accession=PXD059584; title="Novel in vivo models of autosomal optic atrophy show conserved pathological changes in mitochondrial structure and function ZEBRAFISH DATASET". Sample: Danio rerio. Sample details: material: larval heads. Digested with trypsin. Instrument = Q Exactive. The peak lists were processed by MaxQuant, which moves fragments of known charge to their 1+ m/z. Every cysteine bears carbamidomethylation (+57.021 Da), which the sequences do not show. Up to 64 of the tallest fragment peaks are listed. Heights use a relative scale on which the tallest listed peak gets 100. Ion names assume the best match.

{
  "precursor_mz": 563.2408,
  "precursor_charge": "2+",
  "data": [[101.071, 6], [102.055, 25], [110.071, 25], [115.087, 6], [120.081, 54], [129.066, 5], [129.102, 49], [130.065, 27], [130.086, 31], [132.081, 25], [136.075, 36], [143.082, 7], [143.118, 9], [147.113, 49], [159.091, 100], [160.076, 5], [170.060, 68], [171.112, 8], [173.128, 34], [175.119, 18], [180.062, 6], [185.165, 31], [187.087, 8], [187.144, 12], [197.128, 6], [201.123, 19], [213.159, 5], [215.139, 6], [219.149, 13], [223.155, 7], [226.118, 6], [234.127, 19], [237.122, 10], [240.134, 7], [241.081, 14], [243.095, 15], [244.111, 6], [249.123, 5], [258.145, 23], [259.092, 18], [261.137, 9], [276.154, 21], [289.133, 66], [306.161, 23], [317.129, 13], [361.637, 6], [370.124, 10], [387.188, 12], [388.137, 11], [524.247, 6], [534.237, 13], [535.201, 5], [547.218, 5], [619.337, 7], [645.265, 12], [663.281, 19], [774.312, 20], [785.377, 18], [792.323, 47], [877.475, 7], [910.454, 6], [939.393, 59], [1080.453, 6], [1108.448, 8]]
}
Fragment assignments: y1 147.113, y2 276.154, y4 534.237, y5 663.281, y6 792.323, y7 939.393, y1-18 129.102, y1-17 130.086, y2-18 258.145, y3-18 387.188, y5-18 645.265, y6-18 774.312, a2 306.161, int EEE-18 370.124, int EEE 388.137, int FEEE 535.201, E immonium 102.055, F immonium 120.081, W immonium 159.091
Rank 1: WFEEEEEK
Probability correct: 0.99
Competing matches: none
PTMs: none; Theoretical neutral mass: 1124.4662 Da; Matched intensity: 47%; Bonds covered: 6 of 7; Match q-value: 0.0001; Protein: Reticulon (rtn1a, Q4G5V7); Position in protein: 15-22; Stretches of unproven order: none